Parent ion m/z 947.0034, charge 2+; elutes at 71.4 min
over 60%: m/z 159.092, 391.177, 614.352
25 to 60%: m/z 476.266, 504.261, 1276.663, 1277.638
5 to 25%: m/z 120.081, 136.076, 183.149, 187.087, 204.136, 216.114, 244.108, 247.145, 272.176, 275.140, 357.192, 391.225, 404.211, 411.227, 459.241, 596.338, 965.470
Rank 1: FGWIIPTLMGYPLAEGK
Assignment confidence: 90%
Mods: none; Molecular formula: C92H137N19O22S; Calculated mass: 1891.9906 Da; Intensity explained: 85%; From protein: Carboxylesterase 1D (Ces1d, Q8VCT4); Position in protein: 354-370; Specificity: one end was not made by the enzyme; Order taken from the database: F1-W3, P6-L8, M9-Y11, P12-L13, A14-E15, G16-K17
Matched peaks:
m/z 391.18: b3
m/z 159.09: Imm-W
m/z 614.35: y6
m/z 476.27: a4
m/z 504.26: b4
m/z 1276.66: y12
m/z 244.11: internal GW
m/z 120.08: Imm-F
m/z 357.19: internal GWI
m/z 136.08: Imm-Y
m/z 965.47: y9
m/z 411.23: internal PLAE
m/z 187.09: b2-H2O
m/z 404.21: y4
m/z 204.14: y2
m/z 596.34: y6-H2O
m/z 216.11: internal GW-CO

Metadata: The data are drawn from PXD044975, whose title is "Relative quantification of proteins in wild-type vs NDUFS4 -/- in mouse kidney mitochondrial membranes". The analysed material came from Mus musculus. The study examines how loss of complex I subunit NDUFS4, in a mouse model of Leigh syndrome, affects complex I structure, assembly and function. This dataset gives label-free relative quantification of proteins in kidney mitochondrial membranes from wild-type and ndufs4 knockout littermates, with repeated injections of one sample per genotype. Experimental condition: material: kidney mitochondrial membranes; genotype: wild type; health: healthy; time: age 4-5 weeks. The proteins underwent trypsin digestion. The instrument in this experiment was Q Exactive HF; ions were fragmented by HCD.